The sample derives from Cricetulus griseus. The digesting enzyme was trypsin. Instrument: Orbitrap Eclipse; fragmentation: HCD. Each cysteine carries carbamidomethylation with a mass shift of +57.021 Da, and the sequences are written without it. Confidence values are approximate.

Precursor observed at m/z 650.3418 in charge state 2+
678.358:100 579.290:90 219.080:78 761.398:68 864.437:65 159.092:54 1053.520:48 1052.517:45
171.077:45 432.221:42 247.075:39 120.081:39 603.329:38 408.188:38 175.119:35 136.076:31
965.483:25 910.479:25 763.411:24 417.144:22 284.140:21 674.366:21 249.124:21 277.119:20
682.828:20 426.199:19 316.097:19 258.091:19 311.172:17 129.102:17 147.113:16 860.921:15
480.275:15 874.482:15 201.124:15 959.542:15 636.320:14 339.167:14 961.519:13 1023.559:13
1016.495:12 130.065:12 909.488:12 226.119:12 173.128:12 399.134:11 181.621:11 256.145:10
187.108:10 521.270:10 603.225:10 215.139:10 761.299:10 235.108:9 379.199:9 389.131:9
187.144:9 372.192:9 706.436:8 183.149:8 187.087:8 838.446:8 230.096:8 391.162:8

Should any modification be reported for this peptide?
Yes. The peptide carries the following: cyclisation to pyroglutamate on the N-terminus.

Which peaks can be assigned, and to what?
175.12 y_1 | 311.17 a_3 | 339.17 b_3 | 408.19 b_4-H2O | 426.20 b_4 | 521.27 b_5-H2O | 603.33 y_5 | 674.37 y_6 | 761.40 y_7 | 874.48 y_8 | 961.52 y_9

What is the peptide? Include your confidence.
1) (-17.03)-QNISLSAPIMSR | 0.99
Another precursor seems to contribute: DMSTWVFGAER/2 at m/z 649.80, with 247.08 b_2 | 432.22 y_4 | 579.29 y_5 | 678.36 y_6 | 864.44 y_7 | 965.48 y_8 | 1052.52 y_9